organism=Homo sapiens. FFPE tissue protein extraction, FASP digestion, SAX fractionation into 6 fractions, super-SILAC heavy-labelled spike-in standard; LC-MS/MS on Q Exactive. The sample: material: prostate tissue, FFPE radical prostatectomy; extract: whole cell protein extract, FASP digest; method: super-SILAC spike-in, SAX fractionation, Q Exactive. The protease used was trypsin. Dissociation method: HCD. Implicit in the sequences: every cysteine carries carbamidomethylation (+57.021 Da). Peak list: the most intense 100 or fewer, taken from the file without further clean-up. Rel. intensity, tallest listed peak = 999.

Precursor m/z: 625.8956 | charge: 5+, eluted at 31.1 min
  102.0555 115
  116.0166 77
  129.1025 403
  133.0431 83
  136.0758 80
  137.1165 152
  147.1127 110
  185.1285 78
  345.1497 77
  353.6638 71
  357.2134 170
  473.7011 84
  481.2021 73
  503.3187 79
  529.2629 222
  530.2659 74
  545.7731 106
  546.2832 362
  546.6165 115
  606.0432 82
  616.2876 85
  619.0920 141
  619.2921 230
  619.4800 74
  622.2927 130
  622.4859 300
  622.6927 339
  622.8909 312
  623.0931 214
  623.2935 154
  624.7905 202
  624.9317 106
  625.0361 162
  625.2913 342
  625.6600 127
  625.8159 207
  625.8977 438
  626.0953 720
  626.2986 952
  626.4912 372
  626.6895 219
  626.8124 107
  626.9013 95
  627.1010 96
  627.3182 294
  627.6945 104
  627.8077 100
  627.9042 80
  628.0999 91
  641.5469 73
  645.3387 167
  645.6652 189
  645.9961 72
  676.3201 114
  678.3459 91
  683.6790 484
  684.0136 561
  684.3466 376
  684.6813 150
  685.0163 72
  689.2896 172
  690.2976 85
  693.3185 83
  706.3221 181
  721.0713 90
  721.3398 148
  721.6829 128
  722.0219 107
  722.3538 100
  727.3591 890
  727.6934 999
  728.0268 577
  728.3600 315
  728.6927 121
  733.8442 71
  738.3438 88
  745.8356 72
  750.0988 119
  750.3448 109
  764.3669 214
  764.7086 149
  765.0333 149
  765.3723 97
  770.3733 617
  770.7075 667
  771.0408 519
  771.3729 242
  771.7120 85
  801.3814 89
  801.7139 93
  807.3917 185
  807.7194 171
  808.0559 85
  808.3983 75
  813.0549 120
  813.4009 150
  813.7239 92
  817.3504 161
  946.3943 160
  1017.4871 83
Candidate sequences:
- KVEGDCQEMDLEKTRSERGDGSDVKEK (prob. 0.99)
Calculated mass: 3124.4401 Da
Precursor mass error: +0.5 ppm
Matched intensity: 56%
From protein: P antigen family member 4 (PAGE4, O60829)
Species: Homo sapiens
Observed mass: 3124.442 Da
Residues whose order the peaks leave open: K1-E3, G4-D5, L11-E17, R18-G19, D20-D23, V24-E26
Assignments: imm. E (102.0555), y1-H2O (129.1025), imm. C(cam) (133.0431), y1 (147.1127), b6++ (345.1497), b3 (357.2134), b8++ (473.7011), y4 (503.3187), b5 (529.2629), b5 13C (530.2659), y10++ (545.7731), precursor-H2O^5 (622.2927), precursor-NH3^5 (622.4859), precursor^5 (625.8977), precursor^5 13C (626.0953), precursor^5 13C2 (626.2986), y17+++ (645.3387), y18+++ (683.6790), y18+++ 13C (684.0136), y18+++ 13C2 (684.3466), y18+++ 13C3 (684.6813), b6 (689.2896), b6 13C (690.2976), y19+++ (727.3591), y19+++ 13C (727.6934), y19+++ 13C2 (728.0268), y19+++ 13C3 (728.3600), b19+++ (750.3448), y20+++ (770.3733), y20+++ 13C (770.7075), y20+++ 13C2 (771.0408), y20+++ 13C3 (771.3729), y21+++ (813.0549), b7 (817.3504), b8 (946.3943)